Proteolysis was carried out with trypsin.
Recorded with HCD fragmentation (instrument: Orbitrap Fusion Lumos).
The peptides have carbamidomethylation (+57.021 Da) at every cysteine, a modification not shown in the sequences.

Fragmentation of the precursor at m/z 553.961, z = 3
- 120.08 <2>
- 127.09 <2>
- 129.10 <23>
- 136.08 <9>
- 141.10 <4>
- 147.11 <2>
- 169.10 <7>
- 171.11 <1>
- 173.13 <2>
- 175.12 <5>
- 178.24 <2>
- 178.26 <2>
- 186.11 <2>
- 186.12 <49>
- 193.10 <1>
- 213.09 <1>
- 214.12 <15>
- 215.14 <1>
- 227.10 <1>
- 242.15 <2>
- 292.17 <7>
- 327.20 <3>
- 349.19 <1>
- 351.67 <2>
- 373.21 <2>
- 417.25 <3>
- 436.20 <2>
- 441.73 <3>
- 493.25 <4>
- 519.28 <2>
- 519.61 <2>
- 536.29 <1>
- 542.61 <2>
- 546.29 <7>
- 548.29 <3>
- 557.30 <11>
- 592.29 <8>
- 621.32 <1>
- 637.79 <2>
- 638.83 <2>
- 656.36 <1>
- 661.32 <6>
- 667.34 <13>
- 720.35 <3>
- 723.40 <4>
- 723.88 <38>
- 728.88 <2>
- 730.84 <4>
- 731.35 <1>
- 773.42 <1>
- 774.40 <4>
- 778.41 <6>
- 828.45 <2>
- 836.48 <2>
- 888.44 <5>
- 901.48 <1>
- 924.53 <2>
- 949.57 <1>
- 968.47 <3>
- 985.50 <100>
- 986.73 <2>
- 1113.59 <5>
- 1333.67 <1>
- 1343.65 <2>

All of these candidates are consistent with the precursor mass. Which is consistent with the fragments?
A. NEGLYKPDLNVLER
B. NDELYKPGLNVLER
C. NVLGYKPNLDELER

C: NVLGYKPNLDELER. b and y ions matched: 3 for A, 3 for B and 17 for C.

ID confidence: firm
Identified fragments:
175.12	y1
417.25	y3
546.29	y4
661.32	y5
774.40	y6
888.44	y7
985.50	y8
493.25	y8²⁺
1113.59	y9
557.30	y9²⁺
638.83	y10²⁺
1333.67	y11
667.34	y11²⁺
723.88	y12²⁺
773.42	y13²⁺
214.12	b2
327.20	b3
968.47	y8-NH3
186.12	a2
548.29	prec-NH3³⁺
171.11	int(LG)
292.17	int(YK)
349.19	int(GYK)
136.08	Imm-Y